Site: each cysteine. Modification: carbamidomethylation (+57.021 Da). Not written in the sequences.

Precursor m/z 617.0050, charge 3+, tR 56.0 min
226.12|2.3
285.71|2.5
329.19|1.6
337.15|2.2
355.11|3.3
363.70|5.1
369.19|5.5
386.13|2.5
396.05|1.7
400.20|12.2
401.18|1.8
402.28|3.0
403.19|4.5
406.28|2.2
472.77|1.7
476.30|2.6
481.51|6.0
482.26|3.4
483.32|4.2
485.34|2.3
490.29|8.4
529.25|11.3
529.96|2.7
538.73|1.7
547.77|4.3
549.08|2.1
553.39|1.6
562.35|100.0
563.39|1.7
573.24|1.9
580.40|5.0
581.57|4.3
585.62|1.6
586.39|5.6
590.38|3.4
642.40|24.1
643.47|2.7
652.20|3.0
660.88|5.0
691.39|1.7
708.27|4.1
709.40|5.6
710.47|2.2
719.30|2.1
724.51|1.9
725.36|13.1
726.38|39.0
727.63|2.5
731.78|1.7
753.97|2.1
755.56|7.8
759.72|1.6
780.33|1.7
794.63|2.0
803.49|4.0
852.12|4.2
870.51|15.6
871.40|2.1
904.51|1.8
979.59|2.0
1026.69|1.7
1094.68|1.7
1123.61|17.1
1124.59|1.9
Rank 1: DKSGPLQPGVDIIEGPVK (confident)
Modified residues: none
Formula: C82H137N21O27
Precursor error: -3.3 ppm
Matched intensity: 76%
Backbone bonds with an ion: 9 of 17
Observed mass: 1847.993 Da
Residues whose order the peaks leave open: D1-K2, S3-Q7, P8-V10, P16-V17
Annotation: 400.20 y4, 529.25 y5, 642.40 y6, 755.56 y7, 870.51 y8, 1123.61 y11, 562.35 y11++, 803.49 y16++, 726.38 b7, 363.70 b7++, 979.59 b10, 490.29 b10++, 547.77 b11++, 660.88 b13++, 725.36 b14++, 753.97 b15++, 852.12 b17++, 476.30 y9-H2O++, 226.12 b2-H2O, 580.40 b6-H2O, 708.27 b7-H2O, 709.40 b7-NH3, 401.18 y4 iso1, 643.47 y6 iso1, 710.47 b7-NH3 iso1, 871.40 y8 iso1, 1124.59 y11 iso1

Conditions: Digestion was done with trypsin. The mass spectrometer used was LTQ Orbitrap Elite, with CID as the fragmentation method. The fragment scans are low resolution (about ±0.5 m/z).